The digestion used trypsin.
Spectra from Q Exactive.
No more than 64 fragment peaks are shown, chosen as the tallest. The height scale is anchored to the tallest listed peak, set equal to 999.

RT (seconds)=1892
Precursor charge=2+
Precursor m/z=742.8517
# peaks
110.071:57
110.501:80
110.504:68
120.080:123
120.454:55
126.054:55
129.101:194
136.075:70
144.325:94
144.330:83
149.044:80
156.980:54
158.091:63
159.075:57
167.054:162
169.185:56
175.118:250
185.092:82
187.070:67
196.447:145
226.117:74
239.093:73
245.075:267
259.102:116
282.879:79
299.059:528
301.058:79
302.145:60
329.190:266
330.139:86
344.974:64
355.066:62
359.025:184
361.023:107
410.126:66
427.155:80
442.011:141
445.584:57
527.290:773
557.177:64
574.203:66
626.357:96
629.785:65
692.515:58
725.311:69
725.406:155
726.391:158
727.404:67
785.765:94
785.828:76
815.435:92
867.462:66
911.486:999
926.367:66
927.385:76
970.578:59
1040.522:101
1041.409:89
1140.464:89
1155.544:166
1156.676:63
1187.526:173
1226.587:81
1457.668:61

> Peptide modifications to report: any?
The answer is no.

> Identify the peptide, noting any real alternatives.
#1 GSNADEPSTVPTPGR, probability 0.99

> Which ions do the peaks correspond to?
158.091,y1-NH3
175.118,y1
259.102,b3
302.145,a4
329.190,y3
330.139,b4
427.155,b5-H2O
527.290,y5
557.177,b6-NH3
574.203,b6
626.357,y6
727.404,y7
911.486,y9
1040.522,y10
1155.544,y11
1226.587,y12

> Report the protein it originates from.
HBS1-like protein (HBS1L, A0A671W8W9), residues 239 to 253.

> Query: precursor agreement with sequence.
The mass error is -1.0 ppm, as the calculated m/z is 742.8524.

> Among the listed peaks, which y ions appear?
y1, y3, y5, y6, y7, y9, y10, y11 and y12.

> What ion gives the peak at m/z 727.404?
Peak at m/z 727.404, assigned y7: the last 7 residues (TVPTPGR), charge 1+.